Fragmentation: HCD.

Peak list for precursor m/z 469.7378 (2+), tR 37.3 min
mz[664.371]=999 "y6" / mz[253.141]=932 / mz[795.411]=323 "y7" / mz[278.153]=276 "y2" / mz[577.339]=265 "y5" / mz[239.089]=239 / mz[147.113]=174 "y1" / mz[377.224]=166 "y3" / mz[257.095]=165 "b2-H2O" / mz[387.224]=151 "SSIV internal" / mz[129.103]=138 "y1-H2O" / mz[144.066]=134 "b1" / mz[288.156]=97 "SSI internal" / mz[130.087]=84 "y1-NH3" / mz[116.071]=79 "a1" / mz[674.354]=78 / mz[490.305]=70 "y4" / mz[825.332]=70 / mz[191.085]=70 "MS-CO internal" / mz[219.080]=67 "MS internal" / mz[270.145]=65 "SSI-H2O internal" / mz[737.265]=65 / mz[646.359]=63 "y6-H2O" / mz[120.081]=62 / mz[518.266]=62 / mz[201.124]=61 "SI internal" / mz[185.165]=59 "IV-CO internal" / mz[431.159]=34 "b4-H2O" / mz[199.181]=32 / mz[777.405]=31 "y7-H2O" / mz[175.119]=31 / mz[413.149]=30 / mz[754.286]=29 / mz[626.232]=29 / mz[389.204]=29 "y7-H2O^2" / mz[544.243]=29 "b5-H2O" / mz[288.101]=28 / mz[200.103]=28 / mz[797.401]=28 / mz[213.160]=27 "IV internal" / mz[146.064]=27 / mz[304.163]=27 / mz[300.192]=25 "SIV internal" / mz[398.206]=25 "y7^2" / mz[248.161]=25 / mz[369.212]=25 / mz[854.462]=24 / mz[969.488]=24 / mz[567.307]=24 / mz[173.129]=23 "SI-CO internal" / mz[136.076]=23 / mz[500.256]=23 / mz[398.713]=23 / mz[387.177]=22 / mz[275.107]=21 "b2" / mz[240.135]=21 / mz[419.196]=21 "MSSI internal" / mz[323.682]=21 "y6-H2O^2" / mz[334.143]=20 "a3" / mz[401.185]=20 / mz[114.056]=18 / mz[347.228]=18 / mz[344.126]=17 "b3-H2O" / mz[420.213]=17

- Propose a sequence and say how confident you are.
  (ac)-TMSSIVMK (prob. 99%)